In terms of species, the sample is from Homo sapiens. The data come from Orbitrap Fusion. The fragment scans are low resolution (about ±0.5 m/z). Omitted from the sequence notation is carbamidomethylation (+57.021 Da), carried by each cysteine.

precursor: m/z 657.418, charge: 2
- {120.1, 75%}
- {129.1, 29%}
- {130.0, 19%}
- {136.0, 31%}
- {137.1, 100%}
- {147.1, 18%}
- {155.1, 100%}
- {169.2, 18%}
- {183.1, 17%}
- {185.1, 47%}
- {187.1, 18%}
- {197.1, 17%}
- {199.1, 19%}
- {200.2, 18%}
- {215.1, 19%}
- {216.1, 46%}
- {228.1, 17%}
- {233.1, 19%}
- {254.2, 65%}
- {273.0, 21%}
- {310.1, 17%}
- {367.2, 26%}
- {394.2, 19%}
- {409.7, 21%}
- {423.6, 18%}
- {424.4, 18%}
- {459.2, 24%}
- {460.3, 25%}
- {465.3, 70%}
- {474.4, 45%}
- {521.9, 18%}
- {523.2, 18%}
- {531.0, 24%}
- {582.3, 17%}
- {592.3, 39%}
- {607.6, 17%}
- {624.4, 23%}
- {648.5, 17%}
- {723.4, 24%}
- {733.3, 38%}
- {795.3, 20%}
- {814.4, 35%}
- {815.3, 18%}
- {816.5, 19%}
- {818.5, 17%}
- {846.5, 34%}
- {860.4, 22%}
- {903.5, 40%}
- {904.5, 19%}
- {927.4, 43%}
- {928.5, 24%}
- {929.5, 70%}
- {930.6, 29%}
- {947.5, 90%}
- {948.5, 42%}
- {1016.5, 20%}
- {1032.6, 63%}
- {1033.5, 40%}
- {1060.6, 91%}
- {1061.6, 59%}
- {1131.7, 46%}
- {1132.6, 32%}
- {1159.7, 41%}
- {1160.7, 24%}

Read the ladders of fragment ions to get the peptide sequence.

Neutral precursor mass: 1312.821 Da, from m/z 657.418 at charge 2+.

y series, reading in from the C-terminus, initial value water plus a proton (19.018):
y? 155.1: +136.1 = an unread stretch
y? 254.2: +99.1 = V
y? 367.2: +113.0 = L/I
Between the last y ion and the whole peptide (MH+): 946.6 = an unread stretch

b fragments, read from the N-terminus, starting with one proton (1.007):
b2 228.1: +227.1 = a gap that may be A + R, or K/Q + V, or L/I + N (this step gives no order)
b? 394.2: +166.1 = an unread stretch
b? 523.2: +129.0 = E
b? 733.3: +210.1 = a gap that may be L/I + P (this step gives no order)
b? 846.5: +113.2 = L/I
b? 947.5: +101.0 = T
b? 1060.6: +113.1 = L/I
b? 1159.7: +99.1 = V
(MH+ - H2O) less the final b ion: 136.1 = an unread stretch

Combined: <gap 227.1><gap 166.1>E<gap 210.1>LTLV<gap 136.1>. These steps give only the mass of each gap. Mass does not tell L from I, so L stands for either.

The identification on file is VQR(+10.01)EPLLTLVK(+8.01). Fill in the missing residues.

227.1 = VQ (calculated 227.127)
166.1 = R(+10.01) (calculated 166.109)
210.1 = PL (calculated 210.137)
136.1 = K(+8.01) (calculated 136.109)
Calculated mass 1312.820 Da; observed 1312.821 Da.

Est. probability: 0.99
Assignments: 155.1 y1; 137.1 y1-H2O; 1060.6 b9; 947.5 b8; 929.5 b8-H2O; 254.2 y2; 1061.6 b9 iso1; 474.4 b8++; 948.5 b8 iso1; 1159.7 b10; 733.3 b6; 846.5 b7; 930.6 b8-H2O iso1; 367.2 y3; 531.0 b9++; 1160.7 b10 iso1; 394.2 b3; 523.2 b4; 648.5 precursor-H2O++; 818.5 a7; 228.1 b2